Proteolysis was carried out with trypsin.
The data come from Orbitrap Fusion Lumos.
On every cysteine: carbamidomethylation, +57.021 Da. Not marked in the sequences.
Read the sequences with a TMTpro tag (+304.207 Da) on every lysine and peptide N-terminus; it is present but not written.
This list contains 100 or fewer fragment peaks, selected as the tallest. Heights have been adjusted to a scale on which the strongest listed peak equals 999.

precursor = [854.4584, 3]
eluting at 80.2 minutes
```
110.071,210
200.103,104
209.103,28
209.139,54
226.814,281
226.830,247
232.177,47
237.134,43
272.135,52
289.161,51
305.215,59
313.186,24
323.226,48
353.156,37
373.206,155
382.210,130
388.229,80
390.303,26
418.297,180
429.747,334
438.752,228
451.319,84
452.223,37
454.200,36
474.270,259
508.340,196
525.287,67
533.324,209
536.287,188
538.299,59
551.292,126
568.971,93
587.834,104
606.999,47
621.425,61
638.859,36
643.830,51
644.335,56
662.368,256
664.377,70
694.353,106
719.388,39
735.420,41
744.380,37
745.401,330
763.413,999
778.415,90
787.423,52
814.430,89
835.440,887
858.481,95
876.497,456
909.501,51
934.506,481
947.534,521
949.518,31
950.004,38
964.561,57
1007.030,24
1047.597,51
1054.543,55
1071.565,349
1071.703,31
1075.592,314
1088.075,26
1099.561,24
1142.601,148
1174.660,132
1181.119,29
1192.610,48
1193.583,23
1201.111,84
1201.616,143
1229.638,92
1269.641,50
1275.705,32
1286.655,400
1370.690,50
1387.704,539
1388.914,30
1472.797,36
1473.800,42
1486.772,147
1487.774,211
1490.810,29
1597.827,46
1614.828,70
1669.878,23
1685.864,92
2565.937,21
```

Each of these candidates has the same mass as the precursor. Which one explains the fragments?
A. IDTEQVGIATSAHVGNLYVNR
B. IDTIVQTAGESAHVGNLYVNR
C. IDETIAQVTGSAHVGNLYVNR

Option C, IDETIAQVTGSAHVGNLYVNR.

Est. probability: 99%
Peak annotations: 289.161 = y2 | 388.229 = y3 | 551.292 = y4 | 664.377 = y5 | 778.415 = y6 | 835.440 = y7 | 934.506 = y8 | 1071.565 = y9 | 536.287 = y9++ | 1142.601 = y10 | 1229.638 = y11 | 1286.655 = y12 | 643.830 = y12++ | 1387.704 = y13 | 694.353 = y13++ | 1486.772 = y14 | 1614.828 = y15 | 1685.864 = y16 | 418.297 = b1 | 533.324 = b2 | 662.368 = b3 | 763.413 = b4 | 876.497 = b5 | 947.534 = b6 | 1075.592 = b7 | 1174.660 = b8 | 1275.705 = b9 | 1490.810 = b12 | 814.430 = b13++ | 272.135 = y2-NH3 | 1054.543 = y9-NH3 | 1269.641 = y12-NH3 | 745.401 = b4-H2O | 858.481 = b5-H2O | 1472.797 = b12-H2O | 390.303 = a1 | 735.420 = a4 | 1047.597 = a7 | 200.103 = int. AQ | 209.103 = int. AH | 209.139 = int. HV-CO | 237.134 = int. HV | 313.186 = int. IAQ | 353.156 = int. GSAH | 110.071 = imm H | 305.215 = tag ion | 644.335 = y12++ isotope | 1473.800 = b12-H2O isotope | 1487.774 = y14 isotope